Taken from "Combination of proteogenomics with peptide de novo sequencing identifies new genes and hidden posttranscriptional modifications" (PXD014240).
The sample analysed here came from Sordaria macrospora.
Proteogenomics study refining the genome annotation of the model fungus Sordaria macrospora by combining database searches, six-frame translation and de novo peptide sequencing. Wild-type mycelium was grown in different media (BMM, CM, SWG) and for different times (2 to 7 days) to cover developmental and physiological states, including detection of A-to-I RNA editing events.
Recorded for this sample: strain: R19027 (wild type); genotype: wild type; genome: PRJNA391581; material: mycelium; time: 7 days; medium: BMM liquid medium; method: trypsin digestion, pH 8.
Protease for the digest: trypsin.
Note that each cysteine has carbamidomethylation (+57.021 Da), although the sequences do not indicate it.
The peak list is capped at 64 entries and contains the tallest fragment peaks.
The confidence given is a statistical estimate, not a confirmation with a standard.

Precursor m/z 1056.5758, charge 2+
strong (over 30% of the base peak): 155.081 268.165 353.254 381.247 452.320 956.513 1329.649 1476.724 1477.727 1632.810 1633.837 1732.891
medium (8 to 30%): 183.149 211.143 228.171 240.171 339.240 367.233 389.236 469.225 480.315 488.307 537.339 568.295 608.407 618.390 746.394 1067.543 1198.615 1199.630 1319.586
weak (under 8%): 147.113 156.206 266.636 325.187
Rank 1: GPLLVGVFMNQPIEEVLEK [99%]
Formula: C97H158N22O28S | Calculated monoisotopic mass: 2111.1337 Da | Cleavages seen: 13 of 18 | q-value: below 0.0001 | From protein: Uncharacterized protein (SMACR_02229, A0A8S8ZSZ6) | Position in protein: 295-313 | Organism: Sordaria macrospora | Measured neutral mass: 2111.137 Da | Residues the ladder does not order: G1-P2, N10-Q11, P12-I13, L17-E18
Ion assignments: 956.513 y8+, 1477.727 y12+ isotope, 268.165 b3+, 353.254 a4+, 1476.724 y12+, 381.247 b4+, 452.320 a5+, 1329.649 y11+, 1632.810 y14+, 155.081 b2+, 183.149 int. PL-CO, 1198.615 y10+, 211.143 int. PL, 240.171 a3+, 480.315 b5+, 1067.543 y9-NH3+, 469.225 int. PIEE, 618.390 b7-H2O+, 488.307 y4+, 537.339 b6+, 746.394 y6+, 568.295 int. PIEEV, 389.236 y3+, 147.113 y1+